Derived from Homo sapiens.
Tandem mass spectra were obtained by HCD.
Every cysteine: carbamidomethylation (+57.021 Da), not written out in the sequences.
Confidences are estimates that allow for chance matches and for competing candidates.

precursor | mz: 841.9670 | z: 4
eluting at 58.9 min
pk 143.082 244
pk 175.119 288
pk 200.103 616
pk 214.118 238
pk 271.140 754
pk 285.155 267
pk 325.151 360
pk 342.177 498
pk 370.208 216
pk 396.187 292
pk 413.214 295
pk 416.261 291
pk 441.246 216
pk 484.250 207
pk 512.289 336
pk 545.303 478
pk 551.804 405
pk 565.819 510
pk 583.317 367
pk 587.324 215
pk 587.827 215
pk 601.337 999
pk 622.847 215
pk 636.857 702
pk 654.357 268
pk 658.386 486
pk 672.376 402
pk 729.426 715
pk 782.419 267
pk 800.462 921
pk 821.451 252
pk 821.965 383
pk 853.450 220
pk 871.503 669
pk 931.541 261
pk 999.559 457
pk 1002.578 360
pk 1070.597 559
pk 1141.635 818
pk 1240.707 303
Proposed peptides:
  VSLAGHPVVAAQAAAVQAAAAQAAVAAQAAALEQLR: near certain
Calculated monoisotopic mass: 3363.8375 Da
Error: +0.4 ppm
Bonds covered: 18 of 35
Organism: Homo sapiens
Measured neutral mass: 3363.839 Da
Order taken from the database: V1-A10, V16-A18, A19-A24, Q34-L35
Fragment ions:
AA internal	143.08
y1+	175.12
AQ internal	200.10
AAA internal	214.12
AAQ internal	271.14
AAAA internal	285.16
AAQA internal	342.18
VAAQ internal	370.21
y3+	416.26
y4+	545.30
b12++	565.82
b13++	601.34
b14++	636.86
y5+	658.39
b15++	672.38
y6+	729.43
y7+	800.46
b18++	821.45
y8+	871.50
b10+	931.54
y9+	999.56
b11+	1002.58
y10+	1070.60
y11+	1141.64
y12+	1240.71